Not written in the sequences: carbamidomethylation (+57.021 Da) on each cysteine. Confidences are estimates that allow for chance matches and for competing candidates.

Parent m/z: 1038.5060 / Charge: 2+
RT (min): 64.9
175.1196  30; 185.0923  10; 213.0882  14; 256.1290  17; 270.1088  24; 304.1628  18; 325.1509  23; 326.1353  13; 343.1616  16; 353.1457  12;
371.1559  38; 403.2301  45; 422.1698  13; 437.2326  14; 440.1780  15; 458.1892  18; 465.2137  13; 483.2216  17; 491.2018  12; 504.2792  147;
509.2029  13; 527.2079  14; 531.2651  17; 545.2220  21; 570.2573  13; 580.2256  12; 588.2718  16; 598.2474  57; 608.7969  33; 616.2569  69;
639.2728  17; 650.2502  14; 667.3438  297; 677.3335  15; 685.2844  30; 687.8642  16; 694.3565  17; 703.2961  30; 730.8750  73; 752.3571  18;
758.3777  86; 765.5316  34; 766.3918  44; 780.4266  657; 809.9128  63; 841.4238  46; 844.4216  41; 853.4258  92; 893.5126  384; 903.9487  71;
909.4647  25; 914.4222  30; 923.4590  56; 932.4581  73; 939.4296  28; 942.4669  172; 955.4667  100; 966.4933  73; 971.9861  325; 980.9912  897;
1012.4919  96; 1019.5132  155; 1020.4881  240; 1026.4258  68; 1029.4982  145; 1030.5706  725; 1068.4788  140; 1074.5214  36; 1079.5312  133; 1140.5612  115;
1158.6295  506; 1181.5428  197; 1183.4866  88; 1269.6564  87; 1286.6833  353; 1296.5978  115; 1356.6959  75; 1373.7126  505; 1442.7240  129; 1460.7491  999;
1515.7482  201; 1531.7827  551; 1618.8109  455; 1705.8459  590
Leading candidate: DPGTSSASSQQHILYTVER
Reliability: near certain, 99%
Modifications: none; Molecular formula: C87H138N26O33; Mass error: +2.6 ppm; Matched intensity: 80%; Backbone bonds with an ion: 18 of 18; Protein: CRAL/TRIO domain-containing protein (BN1205_046030, B9QFN3); Residues: 265-283; Protein's organism: Toxoplasma gondii; Order not shown by the fragments: none
Peak annotations: 175.1196 is y1 | 185.0923 is a2 | 213.0882 is b2 | 256.1290 is int PGT | 270.1088 is b3 | 304.1628 is y2 | 343.1616 is a4 | 353.1457 is b4-H2O | 371.1559 is b4 | 403.2301 is y3 | 440.1780 is b5-H2O | 458.1892 is b5 | 504.2792 is y4 | 527.2079 is b6-H2O | 545.2220 is b6 | 598.2474 is b7-H2O | 616.2569 is b7 | 667.3438 is y5 | 685.2844 is b8-H2O | 703.2961 is b8 | 730.8750 is y12^2 | 766.3918 is y13^2 | 780.4266 is y6 | 809.9128 is y14^2 | 844.4216 is y15-H2O^2 | 853.4258 is y15^2 | 893.5126 is y7 | 903.9487 is y16^2 | 923.4590 is y17-H2O^2 | 932.4581 is y17^2 | 971.9861 is y18-H2O^2 | 980.9912 is y18^2 | 1029.4982 is precursor-H2O^2 | 1030.5706 is y8 | 1158.6295 is y9 | 1183.4866 is b12 | 1269.6564 is y10-NH3 | 1286.6833 is y10 | 1296.5978 is b13 | 1356.6959 is y11-NH3 | 1373.7126 is y11 | 1442.7240 is y12-H2O | 1460.7491 is y12 | 1531.7827 is y13 | 1618.8109 is y14 | 1705.8459 is y15

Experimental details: The study's record names Homo sapiens and Toxoplasma gondii RH. Conditions of this sample: strain: RH AP2XII-1 mAID / AP2XI-2 mAID; material: infected human foreskin fibroblast cells; genotype: AP2XII-1 and AP2XI-2 conditional double knockdown (auxin-inducible degron); treatment: indole-3-acetic acid (AP2 depletion); time: 48 h; medium: DMEM with 10% fetal bovine serum. Proteins were digested with trypsin. The mass spectrometer was Q Exactive HF.